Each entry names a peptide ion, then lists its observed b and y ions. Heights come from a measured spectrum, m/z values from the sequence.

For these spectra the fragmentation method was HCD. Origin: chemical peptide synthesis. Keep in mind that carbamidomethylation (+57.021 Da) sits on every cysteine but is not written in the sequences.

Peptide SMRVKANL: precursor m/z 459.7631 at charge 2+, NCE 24
132.102 | 160 y1
219.080 | 50 b2
246.145 | 340 y2
317.182 | 140 y3
337.194 | 70 b6++
375.181 | 140 b3
394.216 | 999 b7++
445.277 | 60 y4
474.249 | 220 b4
544.345 | 70 y5
602.344 | 669 b5
673.381 | 639 b6
700.446 | 60 y6

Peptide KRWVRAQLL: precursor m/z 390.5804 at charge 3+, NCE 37
132.102 | 440 y1
245.186 | 30 y2
285.203 | 90 b2
350.229 | 10 y6++
363.730 | 509 b5++
399.248 | 729 b6++
463.278 | 999 b7++
471.283 | 30 b3
519.820 | 10 b8++
570.351 | 80 b4
726.452 | 120 b5
797.489 | 70 b6
925.548 | 30 b7

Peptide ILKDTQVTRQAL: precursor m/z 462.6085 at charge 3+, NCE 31
132.102 | 470 y1
203.139 | 80 y2
227.175 | 210 b2
350.205 | 50 b6++
487.299 | 160 y4
528.314 | 90 b9++
580.325 | 999 y10++
588.346 | 869 y5
592.343 | 130 b10++
627.862 | 190 b11++
636.867 | 759 y11++
687.415 | 749 y6
699.404 | 270 b6
1031.548 | 230 y9